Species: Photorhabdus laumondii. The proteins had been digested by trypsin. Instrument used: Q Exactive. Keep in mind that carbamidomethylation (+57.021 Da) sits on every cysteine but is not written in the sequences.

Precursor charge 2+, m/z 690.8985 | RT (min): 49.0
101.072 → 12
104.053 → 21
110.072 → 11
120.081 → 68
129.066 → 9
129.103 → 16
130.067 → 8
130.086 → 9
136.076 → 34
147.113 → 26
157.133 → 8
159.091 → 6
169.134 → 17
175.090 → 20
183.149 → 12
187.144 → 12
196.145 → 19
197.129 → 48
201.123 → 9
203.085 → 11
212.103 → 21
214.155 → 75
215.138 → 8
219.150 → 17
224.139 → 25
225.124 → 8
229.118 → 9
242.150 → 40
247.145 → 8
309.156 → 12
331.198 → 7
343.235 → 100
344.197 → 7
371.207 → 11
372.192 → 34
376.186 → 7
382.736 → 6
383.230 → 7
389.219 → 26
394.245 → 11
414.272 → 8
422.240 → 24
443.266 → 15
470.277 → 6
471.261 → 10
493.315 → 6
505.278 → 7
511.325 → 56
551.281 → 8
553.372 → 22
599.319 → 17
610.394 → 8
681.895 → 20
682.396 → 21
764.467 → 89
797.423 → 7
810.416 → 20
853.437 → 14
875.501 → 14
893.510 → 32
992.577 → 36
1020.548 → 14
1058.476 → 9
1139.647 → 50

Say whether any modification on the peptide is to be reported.
No, there is none to report.

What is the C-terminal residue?
Lysine, K.

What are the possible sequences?
QLFVEPNPIPVK
How sure: confident

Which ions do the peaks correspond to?
a1 101.07
imm. F 120.08
y1-H2O 129.10
y1-NH3 130.09
y1 147.11
internal PV-CO 169.13
internal PV 197.13
internal VE-CO 201.12
internal PN 212.10
a2 214.16
internal FV-CO 219.15
b2-H2O 224.14
b2-NH3 225.12
internal VE 229.12
b2 242.15
internal FV 247.15
internal PNP 309.16
y3 343.24
b3-H2O 371.21
b3-NH3 372.19
internal FVE 376.19
y7²⁺ 382.74
b3 389.22
internal PNPI 422.24
b4-H2O 470.28
b4-NH3 471.26
y5 553.37
b5-H2O 599.32
precursor-H2O²⁺ 681.90
precursor-H2O²⁺ 13C 682.40
y7 764.47
b7-H2O 810.42
y8-H2O 875.50
y8 893.51
y9 992.58
b9-H2O 1020.55
y10 1139.65

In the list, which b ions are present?
b2 and b3.

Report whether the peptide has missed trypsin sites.
No missed sites.